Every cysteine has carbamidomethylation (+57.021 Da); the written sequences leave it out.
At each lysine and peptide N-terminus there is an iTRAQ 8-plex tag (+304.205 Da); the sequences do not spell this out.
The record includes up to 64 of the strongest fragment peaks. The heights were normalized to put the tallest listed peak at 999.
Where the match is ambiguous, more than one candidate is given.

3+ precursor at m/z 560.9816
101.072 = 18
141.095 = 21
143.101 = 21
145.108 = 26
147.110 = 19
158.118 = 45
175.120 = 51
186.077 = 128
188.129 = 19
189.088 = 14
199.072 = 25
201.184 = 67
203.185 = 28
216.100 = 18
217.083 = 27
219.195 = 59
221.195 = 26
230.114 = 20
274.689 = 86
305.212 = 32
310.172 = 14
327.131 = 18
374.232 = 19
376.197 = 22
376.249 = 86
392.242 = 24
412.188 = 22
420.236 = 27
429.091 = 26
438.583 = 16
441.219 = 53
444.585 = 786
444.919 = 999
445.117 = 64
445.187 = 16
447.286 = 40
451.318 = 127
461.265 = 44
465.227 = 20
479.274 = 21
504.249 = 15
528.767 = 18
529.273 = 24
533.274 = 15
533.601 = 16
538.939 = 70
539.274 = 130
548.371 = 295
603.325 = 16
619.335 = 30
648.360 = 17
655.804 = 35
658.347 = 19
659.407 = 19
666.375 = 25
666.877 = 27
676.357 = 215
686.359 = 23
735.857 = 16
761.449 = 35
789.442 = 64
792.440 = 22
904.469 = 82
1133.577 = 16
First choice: AADGGLDTQPK
Match probability: 99%
Explained intensity: 27%; Bond coverage: 8 of 10; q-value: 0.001
Peak identities: imm. Q = 101.072, y2^2 = 274.689, whole tag = 305.212, b1 = 376.249, b2 = 447.286, y1 = 451.318, y2 = 548.371, b4 = 619.335, a5 = 648.360, b5-H2O = 658.347, y3-NH3 = 659.407, b5 = 676.357, a6 = 761.449, b6 = 789.442, b7 = 904.469, b9 = 1133.577

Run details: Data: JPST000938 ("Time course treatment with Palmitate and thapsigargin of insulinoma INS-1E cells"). The sample comes from Rattus rattus. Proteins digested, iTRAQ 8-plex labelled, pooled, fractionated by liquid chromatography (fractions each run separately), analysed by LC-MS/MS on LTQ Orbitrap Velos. Sample conditions: material: INS-1E insulinoma cells; strain: INS-1E. Peptides were produced with trypsin as the protease. Tandem mass spectra were obtained on LTQ Orbitrap Velos by means of HCD fragmentation.